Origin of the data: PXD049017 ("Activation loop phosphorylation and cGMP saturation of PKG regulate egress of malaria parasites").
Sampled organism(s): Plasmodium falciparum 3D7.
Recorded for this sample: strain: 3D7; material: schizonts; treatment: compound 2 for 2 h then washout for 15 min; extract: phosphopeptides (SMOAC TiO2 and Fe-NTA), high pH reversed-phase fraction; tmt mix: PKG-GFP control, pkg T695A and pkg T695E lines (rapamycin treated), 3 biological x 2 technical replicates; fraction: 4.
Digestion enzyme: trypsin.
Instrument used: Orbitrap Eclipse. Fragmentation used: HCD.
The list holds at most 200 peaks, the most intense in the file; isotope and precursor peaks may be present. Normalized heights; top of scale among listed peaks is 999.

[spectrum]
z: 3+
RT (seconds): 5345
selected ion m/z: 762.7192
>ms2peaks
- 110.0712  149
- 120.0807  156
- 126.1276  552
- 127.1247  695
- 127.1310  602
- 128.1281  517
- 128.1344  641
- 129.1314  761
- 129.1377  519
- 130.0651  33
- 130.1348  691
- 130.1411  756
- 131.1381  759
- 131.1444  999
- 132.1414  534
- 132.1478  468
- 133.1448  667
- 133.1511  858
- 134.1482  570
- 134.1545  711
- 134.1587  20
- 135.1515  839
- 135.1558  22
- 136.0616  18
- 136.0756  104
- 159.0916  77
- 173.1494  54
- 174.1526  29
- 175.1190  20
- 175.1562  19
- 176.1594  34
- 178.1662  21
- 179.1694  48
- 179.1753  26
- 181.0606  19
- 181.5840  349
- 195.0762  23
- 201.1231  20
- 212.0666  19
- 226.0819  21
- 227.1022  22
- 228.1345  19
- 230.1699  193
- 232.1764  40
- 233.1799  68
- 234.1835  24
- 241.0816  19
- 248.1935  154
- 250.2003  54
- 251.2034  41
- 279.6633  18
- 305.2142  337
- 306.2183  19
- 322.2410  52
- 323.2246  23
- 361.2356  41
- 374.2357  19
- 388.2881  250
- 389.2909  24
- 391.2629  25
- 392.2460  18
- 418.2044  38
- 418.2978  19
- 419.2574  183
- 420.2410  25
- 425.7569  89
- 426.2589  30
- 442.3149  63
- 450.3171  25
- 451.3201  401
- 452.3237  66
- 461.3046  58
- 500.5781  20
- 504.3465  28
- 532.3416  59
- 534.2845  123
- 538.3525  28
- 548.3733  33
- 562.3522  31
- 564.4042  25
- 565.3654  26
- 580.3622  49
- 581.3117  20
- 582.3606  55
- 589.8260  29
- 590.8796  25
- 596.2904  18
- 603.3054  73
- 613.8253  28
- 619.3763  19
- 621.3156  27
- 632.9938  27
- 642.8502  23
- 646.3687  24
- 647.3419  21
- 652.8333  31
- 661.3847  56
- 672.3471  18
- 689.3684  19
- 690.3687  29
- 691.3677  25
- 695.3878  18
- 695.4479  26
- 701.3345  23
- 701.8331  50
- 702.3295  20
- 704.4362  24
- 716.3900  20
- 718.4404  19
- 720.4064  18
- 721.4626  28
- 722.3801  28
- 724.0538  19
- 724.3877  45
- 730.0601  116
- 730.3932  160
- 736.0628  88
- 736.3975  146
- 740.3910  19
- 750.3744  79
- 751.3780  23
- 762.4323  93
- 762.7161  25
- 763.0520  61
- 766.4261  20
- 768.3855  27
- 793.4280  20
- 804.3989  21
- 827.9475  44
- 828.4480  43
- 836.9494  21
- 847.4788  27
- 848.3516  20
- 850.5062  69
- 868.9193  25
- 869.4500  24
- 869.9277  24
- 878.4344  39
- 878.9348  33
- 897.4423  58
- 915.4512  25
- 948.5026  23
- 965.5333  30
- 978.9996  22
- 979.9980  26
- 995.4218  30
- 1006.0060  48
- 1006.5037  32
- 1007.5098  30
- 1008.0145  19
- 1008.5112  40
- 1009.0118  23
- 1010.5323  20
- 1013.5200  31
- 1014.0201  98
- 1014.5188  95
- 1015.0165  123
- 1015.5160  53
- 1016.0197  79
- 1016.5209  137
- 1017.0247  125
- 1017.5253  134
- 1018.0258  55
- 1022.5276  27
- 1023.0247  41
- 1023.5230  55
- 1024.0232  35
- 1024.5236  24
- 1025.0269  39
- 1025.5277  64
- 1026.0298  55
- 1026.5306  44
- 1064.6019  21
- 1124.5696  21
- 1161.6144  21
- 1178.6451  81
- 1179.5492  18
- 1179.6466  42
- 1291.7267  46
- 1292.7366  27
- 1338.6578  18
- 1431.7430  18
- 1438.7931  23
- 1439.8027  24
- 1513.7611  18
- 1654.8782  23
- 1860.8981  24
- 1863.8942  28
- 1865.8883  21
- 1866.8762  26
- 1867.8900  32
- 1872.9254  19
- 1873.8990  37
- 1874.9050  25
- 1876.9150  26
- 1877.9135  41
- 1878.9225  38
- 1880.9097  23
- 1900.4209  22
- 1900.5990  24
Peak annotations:
ion	m/z
reporter ion	131.1444
reporter ion	133.1511
reporter ion	135.1515
reporter ion	129.1314
reporter ion	131.1381
reporter ion	130.1411
reporter ion	134.1545
reporter ion	127.1247
reporter ion	130.1348
reporter ion	133.1448
reporter ion	128.1344
reporter ion	127.1310
reporter ion	134.1482
reporter ion	126.1276
reporter ion	132.1414
reporter ion	129.1377
reporter ion	128.1281
reporter ion	132.1478
y1	451.3201
cleaved tag	305.2142
b1	419.2574
precursor-H3PO4+++ isotope	730.3932
immonium F	120.0807
b2	534.2845
precursor-H3PO4+++	730.0601
y4++	425.7569
y7	1178.6451
b4-H3PO4	750.3744
b3-H3PO4	603.3054
y4	850.5062
y1 isotope	452.3237
precursor+++ isotope	763.0520
b5-H3PO4	897.4423
y8	1291.7267
y11-H3PO4++	827.9475
y11-H3PO4++ isotope	828.4480
y7 isotope	1179.6466
y3++	361.2356
y4++ isotope	426.2589
y5	965.5333
b5	995.4218
y7++	589.8260
y3	721.4626
y8 isotope	1292.7366
precursor+++	762.7161
a1	391.2629
y8++	646.3687
y9 isotope	1439.8027
y3-NH3	704.4362
y11-H3PO4	1654.8782
y5-NH3	948.5026
b4-H3PO4 isotope	751.3780
y9	1438.7931
reporter ion	135.1558
y7-NH3	1161.6144
y6	1064.6019
b7-H3PO4	1124.5696
b4	848.3516
b6-H3PO4	1010.5323
y7-NH3++	581.3117
reporter ion	134.1587
cleaved tag isotope	306.2183
b9-H3PO4	1338.6578
Peptide candidates: {"(+304.21)-NDS(+79.97)FFINVDENRK(+304.21)": "99%"}
PTMs: a TMTpro tag on the N-terminus, phosphorylation on S3 and a TMTpro tag on K13
Elemental formula: C85[13C]14H155N22[15N]4O33P
Precursor error: +0.8 ppm
Cleavages seen: 10 of 12
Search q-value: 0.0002
Protein match: Uncharacterized protein (PF3D7_1021700, Q8IJI6)
Protein positions: 5760-5772
Taxon: Plasmodium falciparum
Stretches of unproven order: S3-F4, N11-R12